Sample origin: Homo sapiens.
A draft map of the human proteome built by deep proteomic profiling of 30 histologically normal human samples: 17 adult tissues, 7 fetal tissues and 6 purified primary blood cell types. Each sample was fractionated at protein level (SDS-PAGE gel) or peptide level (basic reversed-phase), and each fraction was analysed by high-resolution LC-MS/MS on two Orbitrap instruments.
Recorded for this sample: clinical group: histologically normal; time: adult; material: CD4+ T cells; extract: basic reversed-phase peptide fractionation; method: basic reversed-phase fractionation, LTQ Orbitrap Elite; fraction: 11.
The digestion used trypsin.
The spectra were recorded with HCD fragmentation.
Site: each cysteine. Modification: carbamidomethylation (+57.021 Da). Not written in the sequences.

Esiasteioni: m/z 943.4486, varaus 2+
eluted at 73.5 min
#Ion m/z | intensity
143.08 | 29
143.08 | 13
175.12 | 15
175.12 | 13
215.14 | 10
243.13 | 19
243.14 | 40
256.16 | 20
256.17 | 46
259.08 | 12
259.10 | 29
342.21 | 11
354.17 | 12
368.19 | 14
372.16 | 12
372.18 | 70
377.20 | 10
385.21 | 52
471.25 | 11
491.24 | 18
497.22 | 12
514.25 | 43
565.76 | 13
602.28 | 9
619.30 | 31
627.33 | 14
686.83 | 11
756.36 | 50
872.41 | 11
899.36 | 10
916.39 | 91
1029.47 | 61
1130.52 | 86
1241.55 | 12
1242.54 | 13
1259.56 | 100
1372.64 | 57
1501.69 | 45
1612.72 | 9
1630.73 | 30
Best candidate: [+43.0058]-VLEELETLCHQNMAR
Match probability: 99%
Modified residues: carbamylation on the N-terminus | Error: +0.2 ppm | Share of listed intensity explained: 56% | Bonds covered: 11 of 14 | From protein: E3 ubiquitin-protein ligase Jade-2 (JADE2, Q9NQC1) | Stretches of unproven order: N12-R15
Peak labels: 143.08 b(1), 491.24 y(4), 514.25 b(4), 565.76 y(9) 2+, 619.30 y(5), 627.33 b(5), 686.83 y(11) 2+, 756.36 y(6), 872.41 y(14) 2+, 899.36 y(7)-NH3, 916.39 y(7), 1029.47 y(8), 1241.55 y(10)-H2O, 1242.54 y(10)-NH3, 1259.56 y(10), 1372.64 y(11), 1501.69 y(12), 1612.72 y(13)-H2O, 1630.73 y(13)